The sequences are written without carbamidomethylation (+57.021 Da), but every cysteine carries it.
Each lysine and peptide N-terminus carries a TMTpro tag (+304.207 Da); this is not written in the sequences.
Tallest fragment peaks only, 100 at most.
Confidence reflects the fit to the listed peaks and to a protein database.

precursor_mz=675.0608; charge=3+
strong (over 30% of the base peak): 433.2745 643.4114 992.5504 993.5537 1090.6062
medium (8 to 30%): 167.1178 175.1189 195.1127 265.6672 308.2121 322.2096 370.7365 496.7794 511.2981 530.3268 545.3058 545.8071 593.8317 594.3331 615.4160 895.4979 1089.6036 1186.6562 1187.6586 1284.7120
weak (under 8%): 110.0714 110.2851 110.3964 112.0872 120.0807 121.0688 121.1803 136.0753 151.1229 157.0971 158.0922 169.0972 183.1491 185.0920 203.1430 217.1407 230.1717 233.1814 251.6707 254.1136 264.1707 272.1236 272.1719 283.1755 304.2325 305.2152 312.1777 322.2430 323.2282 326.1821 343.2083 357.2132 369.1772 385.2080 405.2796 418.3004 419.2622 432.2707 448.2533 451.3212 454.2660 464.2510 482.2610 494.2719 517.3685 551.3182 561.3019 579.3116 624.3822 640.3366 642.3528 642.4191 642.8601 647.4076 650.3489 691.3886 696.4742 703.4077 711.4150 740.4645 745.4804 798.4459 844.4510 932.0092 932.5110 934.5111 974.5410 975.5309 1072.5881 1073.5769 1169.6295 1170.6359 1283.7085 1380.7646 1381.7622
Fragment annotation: 112.0872 (imm. R-NH3) | 157.0971 (internal PS-CO) | 158.0922 (y1-NH3) | 167.1178 (internal PP-CO) | 169.0972 (internal PA) | 175.1189 (y1) | 185.0920 (internal PS) | 195.1127 (internal PP) | 254.1136 (internal PSS-H2O) | 272.1236 (internal PSS) | 305.2152 (intact tag) | 326.1821 (y3-NH3) | 343.2083 (y3) | 369.1772 (internal PPSS) | 385.2080 (internal PSSI) | 405.2796 (a1) | 433.2745 (b1) | 448.2533 (y9++) | 482.2610 (internal PPSSI) | 494.2719 (y5-NH3) | 496.7794 (y10++) | 511.2981 (y5) | 530.3268 (b2) | 545.3058 (y11++) | 545.8071 (y11++ 13C) | 579.3116 (internal PPPSSI) | 593.8317 (y12++) | 594.3331 (y12++ 13C) | 615.4160 (a3) | 624.3822 (y6) | 642.3528 (y13++) | 643.4114 (b3) | 711.4150 (y7) | 740.4645 (b4) | 798.4459 (y8) | 895.4979 (y9) | 974.5410 (y10-H2O) | 975.5309 (y10-NH3) | 992.5504 (y10) | 993.5537 (y10 13C) | 1089.6036 (y11) | 1090.6062 (y11 13C) | 1169.6295 (y12-NH3) | 1170.6359 (y12-NH3 13C) | 1186.6562 (y12) | 1187.6586 (y12 13C) | 1283.7085 (y13) | 1380.7646 (y14)
Proposed sequence: QPLPPPPPPSSIPAPAR
Certainty: 0.99
Formula: C88[13C]7H152N22[15N]2O24
Precursor error: +0.9 ppm
Intensity explained: 77%
Cleavages seen: 14 of 16
From protein: CDK2-associated and cullin domain-containing protein 1 (CACUL1, Q86Y37)
Location: 34-50
Observed mass: 2022.161 Da

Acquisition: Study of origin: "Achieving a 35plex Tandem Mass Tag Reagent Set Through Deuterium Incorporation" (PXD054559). Species of origin: Homo sapiens. Sample conditions: material: cells. For digestion, trypsin was used. Method used for fragmentation: HCD.